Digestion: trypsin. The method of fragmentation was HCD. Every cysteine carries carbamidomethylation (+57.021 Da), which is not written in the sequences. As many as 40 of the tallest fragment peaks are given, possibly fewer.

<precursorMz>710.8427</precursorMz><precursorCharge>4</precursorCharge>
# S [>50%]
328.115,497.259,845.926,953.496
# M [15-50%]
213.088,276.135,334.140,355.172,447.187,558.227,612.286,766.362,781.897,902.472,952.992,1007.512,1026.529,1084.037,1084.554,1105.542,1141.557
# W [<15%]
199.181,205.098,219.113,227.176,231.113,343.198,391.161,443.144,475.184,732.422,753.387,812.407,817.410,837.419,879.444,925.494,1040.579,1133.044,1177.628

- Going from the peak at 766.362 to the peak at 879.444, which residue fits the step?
  Measured gap 113.082 versus residue mass 113.084: a match to leucine or isoleucine (L/I).

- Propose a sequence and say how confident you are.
  - AGFADPDDFTLGAGPRFPELGPDGHQR (99%)

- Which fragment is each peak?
  y16++ = 845.926, y4+ = 497.259, internal-DPD = 328.115, y18++ isotope = 953.496, y17++ = 902.472, y18++ = 952.992, b3+ = 276.135, y19++ = 1026.529, y21++ = 1141.557, y7+ = 766.362, y14++ = 781.897, y20++ = 1084.037, internal-DP = 213.088, y5+ = 612.286, y10+ = 1105.542, internal-FAD = 334.140, y6++ = 355.172, y8+ = 879.444, y16-NH3++ = 837.419, internal-GF = 205.098, y13++ = 753.387, internal-DPDD = 443.144, y15++ = 817.410, y21-NH3++ = 1133.044, internal-GFAD = 391.161, internal-TLGA = 343.198, internal-FA = 219.113, internal-PDDF = 475.184

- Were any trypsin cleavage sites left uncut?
  The chain stayed uncut after R16, which makes 1.

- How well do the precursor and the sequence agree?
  +3.6 ppm, based on a calculated m/z of 710.8401.

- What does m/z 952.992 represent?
  Assignment for m/z 952.992: y18++, i.e. the last 18 residues (TLGAGPRFPELGPDGHQR), charge 2+.